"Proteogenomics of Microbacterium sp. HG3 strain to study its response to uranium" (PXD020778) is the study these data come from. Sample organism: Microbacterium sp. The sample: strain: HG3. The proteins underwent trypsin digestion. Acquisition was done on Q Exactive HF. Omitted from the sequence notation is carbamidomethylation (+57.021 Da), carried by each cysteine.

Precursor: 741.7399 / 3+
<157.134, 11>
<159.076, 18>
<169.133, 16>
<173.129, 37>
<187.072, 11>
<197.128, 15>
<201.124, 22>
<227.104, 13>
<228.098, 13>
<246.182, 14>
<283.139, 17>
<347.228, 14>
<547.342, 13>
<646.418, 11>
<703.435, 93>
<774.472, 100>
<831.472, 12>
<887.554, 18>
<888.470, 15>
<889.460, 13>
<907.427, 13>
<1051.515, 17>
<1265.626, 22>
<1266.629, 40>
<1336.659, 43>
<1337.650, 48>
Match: ASSLFRPEYVDALAGVSLTVK
Probability: 99%
Other candidates: none
Error: +1.4 ppm | Share of listed intensity explained: 72% | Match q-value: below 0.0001 | From protein: ABC transporter ATP-binding protein (MLI01_02770, A0A4Y4B3W7) | Observed mass: 2222.198 Da | Stretches of unproven order: A1-S2, S3-E8, V10-D11, S17-L18, V20-K21
Peak identities: 246.182 (y2) | 347.228 (y3) | 547.342 (y5) | 646.418 (y6) | 703.435 (y7) | 774.472 (y8) | 887.554 (y9) | 159.076 (b2) | 888.470 (b8) | 1051.515 (b9) | 1265.626 (b11) | 1336.659 (b12) | 228.098 (b3-18) | 173.129 (internal SL-28) | 187.072 (internal DA) | 201.124 (internal SL) | 227.104 (internal PE)